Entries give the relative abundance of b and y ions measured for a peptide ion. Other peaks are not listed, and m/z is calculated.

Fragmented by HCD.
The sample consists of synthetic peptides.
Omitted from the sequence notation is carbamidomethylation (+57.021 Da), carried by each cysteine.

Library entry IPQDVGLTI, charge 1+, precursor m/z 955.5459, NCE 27
211.144,110 "b(2)"
233.150,60 "y(2)"
339.203,170 "b(3)"
454.230,630 "b(4)"
502.324,60 "y(5)"
553.298,970 "b(5)"
610.320,1000 "b(6)"
617.350,40 "y(6)"
723.404,820 "b(7)"
745.409,60 "y(7)"
824.451,400 "b(8)"
842.462,800 "y(8)"

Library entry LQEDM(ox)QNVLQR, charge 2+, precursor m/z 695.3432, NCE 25
175.119,280 "y(1)"
242.150,1000 "b(2)"
303.178,390 "y(2)"
371.193,230 "b(3)"
416.262,700 "y(3)"
452.737,30 "y(7)++"
486.219,100 "b(4)"
510.251,10 "y(8)++"
515.330,150 "y(4)"
574.772,110 "y(9)++"
629.373,240 "y(5)"
633.255,60 "b(5)"
638.801,290 "y(10)++"
757.432,170 "y(6)"
761.313,50 "b(6)"
875.356,40 "b(7)"
904.467,170 "y(7)"
974.425,140 "b(8)"
1019.494,330 "y(8)"
1087.509,60 "b(9)"
1148.536,950 "y(9)"
1215.567,40 "b(10)"

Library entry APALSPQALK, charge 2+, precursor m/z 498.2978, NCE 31
147.113,120 "y(1)"
169.097,680 "b(2)"
240.134,290 "b(3)"
260.197,30 "y(2)"
278.676,10 "y(5)++"
331.234,100 "y(3)"
353.218,70 "b(4)"
440.250,30 "b(5)"
459.293,20 "y(4)"
462.779,1000 "y(9)++"
556.345,440 "y(5)"
643.377,620 "y(6)"
665.362,50 "b(7)"
736.399,30 "b(8)"
756.461,590 "y(7)"
827.499,850 "y(8)"
924.551,90 "y(9)"

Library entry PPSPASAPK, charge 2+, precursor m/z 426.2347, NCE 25
147.113,20 "y(1)"
195.113,80 "b(2)"
244.166,340 "y(2)"
282.145,80 "b(3)"
285.666,60 "y(6)++"
315.203,20 "y(3)"
329.182,60 "y(7)++"
377.708,1000 "y(8)++"
402.235,30 "y(4)"
450.235,30 "b(5)"
473.272,20 "y(5)"
537.267,40 "b(6)"
570.325,270 "y(6)"
608.304,390 "b(7)"
657.357,230 "y(7)"
754.409,870 "y(8)"

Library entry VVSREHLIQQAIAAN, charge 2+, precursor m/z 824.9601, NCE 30
133.061,60 "y(1)"
204.098,40 "y(2)"
275.135,30 "y(3)"
388.219,30 "y(4)"
411.235,30 "b(7)++"
467.777,20 "b(8)++"
531.806,130 "b(9)++"
571.320,20 "b(5)"
587.315,20 "y(6)"
595.836,470 "b(10)++"
631.354,1000 "b(11)++"
687.896,310 "b(12)++"
708.379,50 "b(6)"
715.373,30 "y(7)"
723.415,290 "b(13)++"
758.933,100 "b(14)++"
821.463,90 "b(7)"
934.547,170 "b(8)"
1062.605,80 "b(9)"
1190.664,40 "b(10)"
1261.701,50 "b(11)"
1374.785,30 "b(12)"

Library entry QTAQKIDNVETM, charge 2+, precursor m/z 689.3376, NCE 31
150.058,440 "y(1)"
230.114,100 "b(2)"
251.106,1000 "y(2)"
301.151,100 "b(3)"
380.149,70 "y(3)"
429.209,100 "b(4)"
564.288,70 "b(10)++"
614.812,70 "b(11)++"
670.388,60 "b(6)"
899.458,100 "b(8)"
949.466,70 "y(8)"
998.527,100 "b(9)"
1127.569,130 "b(10)"

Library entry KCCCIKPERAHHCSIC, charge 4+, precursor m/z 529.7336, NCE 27
179.048,1000 "y(1)"
292.133,83 "y(2)"
474.217,42 "b(7)++"
480.893,21 "b(11)+++"
526.580,104 "b(12)+++"
579.923,125 "b(13)+++"
608.934,542 "b(14)+++"
609.934,104 "y(14)+++"
633.777,104 "y(10)++"
646.629,438 "b(15)+++"
663.277,104 "y(15)+++"
720.836,42 "b(11)++"
722.278,42 "b(5)"
789.366,42 "b(12)++"